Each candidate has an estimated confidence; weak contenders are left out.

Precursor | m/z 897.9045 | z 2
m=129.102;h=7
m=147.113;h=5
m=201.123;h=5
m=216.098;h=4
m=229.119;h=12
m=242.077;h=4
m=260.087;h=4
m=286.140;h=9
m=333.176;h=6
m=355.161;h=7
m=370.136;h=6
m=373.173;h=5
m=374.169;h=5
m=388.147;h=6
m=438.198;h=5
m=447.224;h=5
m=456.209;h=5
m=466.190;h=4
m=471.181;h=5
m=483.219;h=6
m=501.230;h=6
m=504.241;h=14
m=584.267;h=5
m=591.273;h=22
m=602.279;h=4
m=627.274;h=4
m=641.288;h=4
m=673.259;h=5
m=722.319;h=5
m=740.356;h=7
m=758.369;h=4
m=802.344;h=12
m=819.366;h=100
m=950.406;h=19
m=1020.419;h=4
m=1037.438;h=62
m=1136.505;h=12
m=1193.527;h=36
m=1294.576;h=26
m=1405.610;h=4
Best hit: LDGSQTGVSMPMSGNGEK (99%)
Modifications: none; Calculated mass: 1793.7924 Da; Bond coverage: 15 of 17; Protein: Sal-like protein 4 (Sall4, Q8BX22); Location: 1026-1043; Residues whose order the peaks leave open: L1-D2, G16-E17
Fragment annotation: 129.102 (y1-H2O); 147.113 (y1); 201.123 (a2); 216.098 (int(SQ)); 229.119 (b2); 242.077 (int(DGS-H2O)); 260.087 (int(DGS)); 286.140 (b3); 333.176 (y3); 355.161 (b4-H2O); 373.173 (b4); 374.169 (int(GSQT)); 388.147 (int(DGSQ)); 447.224 (y4); 483.219 (b5-H2O); 501.230 (b5); 504.241 (y5); 584.267 (b6-H2O); 591.273 (y6); 602.279 (b6); 641.288 (b7-H2O); 722.319 (y7); 740.356 (b8-H2O); 758.369 (b8); 802.344 (y8-NH3); 819.366 (y8); 950.406 (y9); 1020.419 (y10-NH3); 1037.438 (y10); 1136.505 (y11); 1193.527 (y12); 1294.576 (y13); 1405.610 (y14-NH3)

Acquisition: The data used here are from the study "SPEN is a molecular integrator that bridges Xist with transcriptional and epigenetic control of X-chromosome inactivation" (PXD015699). Taxon: Mus musculus. Nuclear extracts from 50 million cells, sonication and Benzonase digestion, overnight GFP-trap magnetic agarose immunoprecipitation, five washes. Protease for the digest: trypsin. Mass spectrometer: Q Exactive HF-X. Fragmentation method: HCD.